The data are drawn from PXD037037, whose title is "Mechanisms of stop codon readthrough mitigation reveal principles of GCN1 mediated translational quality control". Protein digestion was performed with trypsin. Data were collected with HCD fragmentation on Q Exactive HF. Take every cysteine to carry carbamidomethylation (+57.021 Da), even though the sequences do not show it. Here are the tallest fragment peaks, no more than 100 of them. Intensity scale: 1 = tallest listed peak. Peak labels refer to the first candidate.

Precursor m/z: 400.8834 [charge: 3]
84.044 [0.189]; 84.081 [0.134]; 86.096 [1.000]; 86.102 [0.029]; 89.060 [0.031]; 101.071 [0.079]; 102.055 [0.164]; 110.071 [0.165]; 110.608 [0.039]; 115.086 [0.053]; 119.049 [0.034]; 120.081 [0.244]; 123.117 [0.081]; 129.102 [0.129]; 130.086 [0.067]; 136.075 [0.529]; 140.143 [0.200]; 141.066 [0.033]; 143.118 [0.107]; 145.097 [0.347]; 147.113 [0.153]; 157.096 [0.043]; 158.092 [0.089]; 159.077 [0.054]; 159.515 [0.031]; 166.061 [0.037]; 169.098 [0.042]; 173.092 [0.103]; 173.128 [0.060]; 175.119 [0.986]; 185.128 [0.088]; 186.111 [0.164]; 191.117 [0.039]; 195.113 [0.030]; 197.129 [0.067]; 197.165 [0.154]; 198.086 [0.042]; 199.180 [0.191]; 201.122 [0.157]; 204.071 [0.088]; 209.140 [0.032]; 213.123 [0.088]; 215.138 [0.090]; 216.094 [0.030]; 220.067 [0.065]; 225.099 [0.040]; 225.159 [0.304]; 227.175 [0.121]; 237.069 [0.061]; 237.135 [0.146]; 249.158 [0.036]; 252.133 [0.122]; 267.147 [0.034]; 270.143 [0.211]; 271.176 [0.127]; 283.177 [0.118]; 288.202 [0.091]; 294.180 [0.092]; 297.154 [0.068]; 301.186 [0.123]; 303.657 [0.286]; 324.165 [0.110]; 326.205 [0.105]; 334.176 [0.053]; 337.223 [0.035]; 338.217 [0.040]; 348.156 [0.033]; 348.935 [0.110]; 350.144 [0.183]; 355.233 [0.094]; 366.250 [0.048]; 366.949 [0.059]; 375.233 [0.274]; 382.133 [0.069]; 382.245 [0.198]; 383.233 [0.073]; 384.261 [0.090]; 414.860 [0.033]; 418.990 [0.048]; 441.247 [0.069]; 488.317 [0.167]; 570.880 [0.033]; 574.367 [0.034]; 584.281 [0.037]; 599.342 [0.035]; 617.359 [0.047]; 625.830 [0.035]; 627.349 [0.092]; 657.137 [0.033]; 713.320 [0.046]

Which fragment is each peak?
m/z 175.119: y1
m/z 288.202: y2
m/z 375.233: y3
m/z 488.317: y4
m/z 617.359: y5
m/z 237.135: b2
m/z 324.165: b3
m/z 584.281: b5
m/z 713.320: b6
m/z 158.092: y1-NH3
m/z 271.176: y2-NH3
m/z 348.156: b6-H2O++
m/z 209.140: a2
m/z 84.044: imm. E-H2O
m/z 86.096: imm. L/I
m/z 102.055: imm. E
m/z 110.071: imm. H
m/z 136.075: imm. Y

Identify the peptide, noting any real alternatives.
VHSPYEISIR (99%)